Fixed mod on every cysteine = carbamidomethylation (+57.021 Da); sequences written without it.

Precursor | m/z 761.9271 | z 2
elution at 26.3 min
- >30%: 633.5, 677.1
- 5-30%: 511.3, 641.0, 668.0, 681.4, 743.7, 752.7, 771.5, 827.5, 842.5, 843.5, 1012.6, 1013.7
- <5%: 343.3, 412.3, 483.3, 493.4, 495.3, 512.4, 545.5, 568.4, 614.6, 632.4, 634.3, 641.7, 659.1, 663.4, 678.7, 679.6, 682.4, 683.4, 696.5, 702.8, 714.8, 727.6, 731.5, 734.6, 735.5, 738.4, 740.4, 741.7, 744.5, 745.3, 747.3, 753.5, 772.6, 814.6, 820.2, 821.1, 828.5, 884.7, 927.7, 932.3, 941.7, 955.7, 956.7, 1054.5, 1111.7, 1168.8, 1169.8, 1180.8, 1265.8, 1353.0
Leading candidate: AVSPGVGIAPETTPVK
How sure: 99%
Molecular formula: C68H115N17O22 | Calculated monoisotopic mass: 1521.8403 Da | Error: -0.4 ppm | Bond coverage: 8 of 15 | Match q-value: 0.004 | Precursor neutral mass: 1521.840 Da | Residues whose order the peaks leave open: A1-V2, P4-G5, P10-T13, P14-K16
Explained peaks: {"y_3": 343.3, "b_6-H2O": 493.4, "b_6": 511.3, "b_6 iso1": 512.4, "y_13²⁺": 633.5, "b_8-H2O": 663.4, "y_14-H2O²⁺": 668.0, "y_14²⁺": 677.1, "b_8": 681.4, "b_8 iso1": 682.4, "b_9-H2O": 734.6, "y_7": 771.5, "y_7 iso1": 772.6, "y_8": 842.5, "y_8 iso1": 843.5, "y_9": 955.7, "y_9 iso1": 956.7, "y_10": 1012.6, "y_10 iso1": 1013.7, "y_11": 1111.7, "y_13": 1265.8}

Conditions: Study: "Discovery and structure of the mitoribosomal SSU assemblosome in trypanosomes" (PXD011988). In terms of species, the sample is from Trypanosoma brucei brucei TREU927. Experimental condition: strain: TREU927; material: affinity-purified mitoribosomal small subunit assembly intermediate. Proteolysis: trypsin. Source instrument: LTQ Orbitrap Elite. Fragments were measured at unit resolution, so match them within 0.5 m/z.